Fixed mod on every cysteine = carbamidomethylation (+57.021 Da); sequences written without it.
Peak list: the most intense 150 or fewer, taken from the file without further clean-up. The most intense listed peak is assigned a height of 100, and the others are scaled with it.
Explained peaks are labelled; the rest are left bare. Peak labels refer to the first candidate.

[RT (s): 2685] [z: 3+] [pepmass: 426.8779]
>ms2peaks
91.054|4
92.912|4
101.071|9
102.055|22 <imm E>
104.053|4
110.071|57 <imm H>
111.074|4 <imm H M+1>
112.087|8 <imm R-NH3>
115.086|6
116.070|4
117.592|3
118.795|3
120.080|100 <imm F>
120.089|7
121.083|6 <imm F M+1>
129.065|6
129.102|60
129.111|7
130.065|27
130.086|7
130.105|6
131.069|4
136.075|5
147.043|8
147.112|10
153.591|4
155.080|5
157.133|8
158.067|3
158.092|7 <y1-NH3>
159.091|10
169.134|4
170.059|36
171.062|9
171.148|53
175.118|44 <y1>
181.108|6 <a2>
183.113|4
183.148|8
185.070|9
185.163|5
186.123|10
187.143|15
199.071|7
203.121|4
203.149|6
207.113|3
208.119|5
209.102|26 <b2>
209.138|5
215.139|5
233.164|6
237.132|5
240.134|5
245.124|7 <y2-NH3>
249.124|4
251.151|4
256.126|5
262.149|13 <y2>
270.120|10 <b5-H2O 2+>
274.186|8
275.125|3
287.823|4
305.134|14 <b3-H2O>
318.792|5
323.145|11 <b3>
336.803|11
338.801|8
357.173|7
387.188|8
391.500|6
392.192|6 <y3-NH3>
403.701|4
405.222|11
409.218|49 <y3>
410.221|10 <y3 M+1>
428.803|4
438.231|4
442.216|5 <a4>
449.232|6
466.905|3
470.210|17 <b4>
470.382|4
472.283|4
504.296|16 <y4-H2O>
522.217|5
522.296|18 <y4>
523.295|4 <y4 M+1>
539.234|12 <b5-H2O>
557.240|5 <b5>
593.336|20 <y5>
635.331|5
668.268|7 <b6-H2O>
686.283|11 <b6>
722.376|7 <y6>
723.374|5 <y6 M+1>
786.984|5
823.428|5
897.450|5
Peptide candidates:
1) HANFSEAIFSR (0.99)
Calculated mass: 1277.6153 Da | Protein match: Pentapeptide repeat-containing protein (NITMOv2_1338, A0A0K2G9W8) | Residues: 258-268 | Species: Nitrospira moscoviensis

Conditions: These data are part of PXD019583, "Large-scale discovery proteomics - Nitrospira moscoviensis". The sample is from Nitrospira moscoviensis. Recorded for this sample: run type: fraction series; strain: M-1; genome: NZ_CP011801.1; material: cells; medium: NOB mineral salts medium with nitrite; setting: membrane bioreactor, steady state; extract: soluble protein fraction, high pH reversed-phase fractionated; fraction: high pH fraction 6. Protease used: trypsin. Spectra from Q Exactive.